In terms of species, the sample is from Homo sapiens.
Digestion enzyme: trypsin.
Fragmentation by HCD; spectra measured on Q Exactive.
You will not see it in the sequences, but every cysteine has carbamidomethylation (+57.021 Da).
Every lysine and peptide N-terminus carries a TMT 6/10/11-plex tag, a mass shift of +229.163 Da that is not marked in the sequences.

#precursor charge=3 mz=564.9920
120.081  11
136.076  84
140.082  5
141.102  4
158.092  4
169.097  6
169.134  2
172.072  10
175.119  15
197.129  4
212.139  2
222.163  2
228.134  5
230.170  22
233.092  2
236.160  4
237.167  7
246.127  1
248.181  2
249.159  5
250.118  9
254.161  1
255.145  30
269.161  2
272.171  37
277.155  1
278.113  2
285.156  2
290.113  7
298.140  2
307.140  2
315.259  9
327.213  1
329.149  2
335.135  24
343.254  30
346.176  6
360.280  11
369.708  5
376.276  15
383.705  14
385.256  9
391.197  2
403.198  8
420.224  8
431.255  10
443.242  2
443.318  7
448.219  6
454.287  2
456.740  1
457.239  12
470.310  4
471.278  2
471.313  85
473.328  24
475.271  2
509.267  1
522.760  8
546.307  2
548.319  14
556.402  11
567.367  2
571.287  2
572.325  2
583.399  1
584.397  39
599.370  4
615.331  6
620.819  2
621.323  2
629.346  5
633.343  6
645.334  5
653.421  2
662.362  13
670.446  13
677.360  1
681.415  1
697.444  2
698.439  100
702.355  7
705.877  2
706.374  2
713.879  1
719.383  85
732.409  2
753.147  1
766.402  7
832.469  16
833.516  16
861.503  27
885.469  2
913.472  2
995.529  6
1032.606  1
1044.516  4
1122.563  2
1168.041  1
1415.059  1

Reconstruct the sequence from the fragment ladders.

For the precursor at m/z 564.9920 in charge state 3+, the neutral mass is 1691.954 Da.

From the C-terminus, the y series, with water plus one proton (19.018) as its origin:
y1 175.119: +156.101 = R
y2 272.171: +97.052 = P
y3 385.256: +113.085 = L/I
y4 548.319: +163.063 = Y
y5 662.362: +114.043 = N
y6 719.383: +57.021 = G
y7 832.469: +113.086 = L/I
y8 995.529: +163.060 = Y
Remaining mass between the last y ion and MH+: 697.43 = a gap, left open

From the N-terminus, the b series, with one proton (1.007) as its origin:
b1 343.254: +342.247 = L/I with the terminal +229.16
b2 471.313: +128.059 = Q
b3 584.397: +113.084 = L/I
b4 698.439: +114.042 = N
b5 861.503: +163.064 = Y

The peptide in the match is LQLNYLGNYIPR, at 1691.956 Da by calculation. Telling L from I takes more than these masses.

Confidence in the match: very strong
Annotation:
136.076,imm(Y)
158.092,y1-NH3
172.072,int(GN)
175.119,y1
228.134,int(LN)
230.170,whole tag
249.159,int(YL-CO)
250.118,int(NY-CO)
254.161,y2-H2O
255.145,y2-NH3
272.171,y2
277.155,int(YL)
278.113,int(NY)
285.156,int(LGN)
315.259,a1
335.135,int(GNY)
343.254,b1
385.256,y3
391.197,int(LNY)
443.318,a2
448.219,int(NYLG)
454.287,b2-NH3
471.313,b2
548.319,y4
556.402,a3
567.367,b3-NH3
584.397,b3
645.334,y5-NH3
662.362,y5
670.446,a4
681.415,b4-NH3
698.439,b4
702.355,y6-NH3
719.383,y6
832.469,y7
861.503,b5
995.529,y8